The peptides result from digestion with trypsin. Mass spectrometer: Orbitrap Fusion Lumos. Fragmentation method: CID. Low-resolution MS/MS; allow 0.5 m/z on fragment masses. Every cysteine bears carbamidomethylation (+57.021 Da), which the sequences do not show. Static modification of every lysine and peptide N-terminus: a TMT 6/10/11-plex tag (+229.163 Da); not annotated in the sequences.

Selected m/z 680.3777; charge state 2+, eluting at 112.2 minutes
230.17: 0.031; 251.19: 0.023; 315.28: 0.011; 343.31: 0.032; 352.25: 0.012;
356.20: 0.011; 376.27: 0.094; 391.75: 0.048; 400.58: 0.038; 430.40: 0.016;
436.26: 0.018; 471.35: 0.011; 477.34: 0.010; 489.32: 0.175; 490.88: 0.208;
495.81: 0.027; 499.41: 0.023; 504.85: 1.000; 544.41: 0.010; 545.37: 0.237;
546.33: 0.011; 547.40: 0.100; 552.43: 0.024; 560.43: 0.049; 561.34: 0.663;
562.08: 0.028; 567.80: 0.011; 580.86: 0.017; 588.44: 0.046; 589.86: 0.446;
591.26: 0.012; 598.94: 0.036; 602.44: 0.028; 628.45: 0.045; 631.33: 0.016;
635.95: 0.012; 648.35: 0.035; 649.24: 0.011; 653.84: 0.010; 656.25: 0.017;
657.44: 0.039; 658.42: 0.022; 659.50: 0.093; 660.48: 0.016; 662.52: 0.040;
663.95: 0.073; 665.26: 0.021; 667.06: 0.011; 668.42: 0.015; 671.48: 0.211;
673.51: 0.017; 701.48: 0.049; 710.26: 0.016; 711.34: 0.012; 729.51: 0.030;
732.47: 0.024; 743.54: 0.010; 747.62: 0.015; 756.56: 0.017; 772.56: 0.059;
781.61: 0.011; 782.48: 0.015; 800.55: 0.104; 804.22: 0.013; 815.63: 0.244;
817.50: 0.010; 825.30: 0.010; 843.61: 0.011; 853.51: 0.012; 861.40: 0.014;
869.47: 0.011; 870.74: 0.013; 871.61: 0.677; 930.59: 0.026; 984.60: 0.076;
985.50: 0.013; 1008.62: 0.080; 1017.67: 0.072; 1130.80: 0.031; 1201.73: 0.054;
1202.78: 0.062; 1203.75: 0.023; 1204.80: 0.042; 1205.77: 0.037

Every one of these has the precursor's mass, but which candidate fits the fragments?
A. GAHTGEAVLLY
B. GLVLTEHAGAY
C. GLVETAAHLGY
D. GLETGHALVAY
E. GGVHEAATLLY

The answer is C. The b and y ions that match come to 5 for A, 4 for B, 16 for C, 6 for D and 1 for E.

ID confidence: high
Peaks accounted for:
504.85	b_8(2+)
871.61	b_7
561.34	b_9(2+)
589.86	b_10(2+)
671.48	prec-H2O(2+)
489.32	y_4
800.55	b_6
1008.62	b_8
772.56	a_6
701.48	a_5
560.43	y_5
628.45	b_4
729.51	b_5
732.47	y_7
499.41	b_3